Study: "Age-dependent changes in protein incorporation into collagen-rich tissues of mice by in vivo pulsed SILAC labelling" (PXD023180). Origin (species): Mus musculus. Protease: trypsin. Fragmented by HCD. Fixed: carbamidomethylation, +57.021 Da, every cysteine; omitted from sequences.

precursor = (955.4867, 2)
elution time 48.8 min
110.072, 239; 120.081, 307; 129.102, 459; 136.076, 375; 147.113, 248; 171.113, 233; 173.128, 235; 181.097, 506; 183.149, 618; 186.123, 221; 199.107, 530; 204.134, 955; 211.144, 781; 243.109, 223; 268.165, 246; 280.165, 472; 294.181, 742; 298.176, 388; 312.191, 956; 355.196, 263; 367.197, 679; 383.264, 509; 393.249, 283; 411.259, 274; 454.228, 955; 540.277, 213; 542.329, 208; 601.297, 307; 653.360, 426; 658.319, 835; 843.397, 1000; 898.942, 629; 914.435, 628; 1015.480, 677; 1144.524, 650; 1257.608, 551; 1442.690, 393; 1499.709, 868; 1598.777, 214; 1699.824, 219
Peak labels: 120.081 imm. F, 129.102 y1-H2O, 136.076 imm. Y, 147.113 y1, 171.113 internal-PT-CO, 181.097 internal-PT-H2O, 183.149 a2, 186.123 y2-H2O, 199.107 internal-PT, 204.134 y2, 211.144 b2, 243.109 internal-GGQ, 280.165 internal-PTV-H2O, 294.181 b3-H2O, 298.176 internal-PTV, 312.191 b3, 355.196 internal-PTVG, 367.197 y3, 383.264 a4, 393.249 b4-H2O, 411.259 b4, 454.228 y4, 540.277 internal-PTVGGQ, 601.297 y5, 653.360 b7, 658.319 y6, 843.397 y8, 898.942 y18^2+, 914.435 y9, 1015.480 y10, 1144.524 y11, 1257.608 y12, 1442.690 y14, 1499.709 y15, 1598.777 y16, 1699.824 y17
Assignment: LPTVGGQLETAGQGFSYGK
Conf.: firm
PTMs: none
Theoretical neutral mass: 1908.9581 Da
Explained intensity: 95%
Bond coverage: 16 of 18
Source protein: Myozenin-1 (Myoz1, Q9JK37)
Protein positions: 91-109
Organism: Mus musculus
Measured neutral mass: 1908.959 Da
Termini: one end was not made by the enzyme